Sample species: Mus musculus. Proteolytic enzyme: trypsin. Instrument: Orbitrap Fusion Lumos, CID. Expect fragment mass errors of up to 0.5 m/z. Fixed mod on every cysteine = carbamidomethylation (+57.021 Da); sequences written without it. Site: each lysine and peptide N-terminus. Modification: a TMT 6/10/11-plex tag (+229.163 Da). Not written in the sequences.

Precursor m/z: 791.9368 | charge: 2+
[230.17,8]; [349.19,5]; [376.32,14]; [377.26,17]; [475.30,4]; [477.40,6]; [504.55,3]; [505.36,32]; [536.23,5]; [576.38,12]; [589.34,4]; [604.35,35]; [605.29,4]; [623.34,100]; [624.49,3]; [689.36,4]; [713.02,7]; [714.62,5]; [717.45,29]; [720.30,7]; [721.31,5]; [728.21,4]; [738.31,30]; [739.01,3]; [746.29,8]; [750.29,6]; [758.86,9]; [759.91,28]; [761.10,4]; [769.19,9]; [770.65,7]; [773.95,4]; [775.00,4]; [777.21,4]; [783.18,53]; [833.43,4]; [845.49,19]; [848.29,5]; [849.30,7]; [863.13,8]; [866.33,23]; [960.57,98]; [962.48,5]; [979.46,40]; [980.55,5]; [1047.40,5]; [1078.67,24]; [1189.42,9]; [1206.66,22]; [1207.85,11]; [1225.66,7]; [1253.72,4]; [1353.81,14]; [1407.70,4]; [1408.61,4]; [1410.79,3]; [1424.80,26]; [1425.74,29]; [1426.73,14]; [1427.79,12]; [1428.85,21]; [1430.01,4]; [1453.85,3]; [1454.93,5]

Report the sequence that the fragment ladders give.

Precursor m/z = 791.9368, charge = 2+, neutral mass = 1581.859 Da.

y series, reading in from the C-terminus, initial value water plus a proton (19.018):
y1 376.32: +357.30 = K(+229.16)
y2 536.23: +159.91 = C(+57.02)
y3 623.34: +87.11 = S
y4 738.31: +114.97 = D
y5 866.33: +128.02 = Q
y6 979.46: +113.13 = L/I
y7 1078.67: +99.21 = V
y8 1206.66: +127.99 = Q
Delta mass, final y ion to intact peptide (MH+): 376.21 = F with the terminal +229.16

b series, N-terminal end first, starting from the mass of a proton (1.007):
b1 377.26: +376.25 = F with the terminal +229.16
b2 505.36: +128.10 = Q
b3 604.35: +98.99 = V
b4 717.45: +113.10 = L/I
b5 845.49: +128.04 = Q
b6 960.57: +115.08 = D
Last b ion to MH+ minus water: 604.29 = a gap that this step does not resolve

FQVLQDSCK is the matched peptide, and its calculated mass is 1581.859 Da. The mass differences alone cannot distinguish L from I.

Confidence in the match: secure
Peak annotations: 376.32 y1 +K, 536.23 y2 +C, 623.34 y3 +S, 738.31 y4 +D, 866.33 y5 +Q, 979.46 y6 +L, 1078.67 y7 +V, 1206.66 y8 +Q, 377.26 b1 +F, 505.36 b2 +Q, 604.35 b3 +V, 717.45 b4 +L, 845.49 b5 +Q, 960.57 b6 +D, 720.30 y4-18, 962.48 y6-17, 349.19 a1, 477.40 a2, 576.38 a3, 783.18 p-18^2, 624.49 y3 isotope, 980.55 y6 isotope, 1207.85 y8 isotope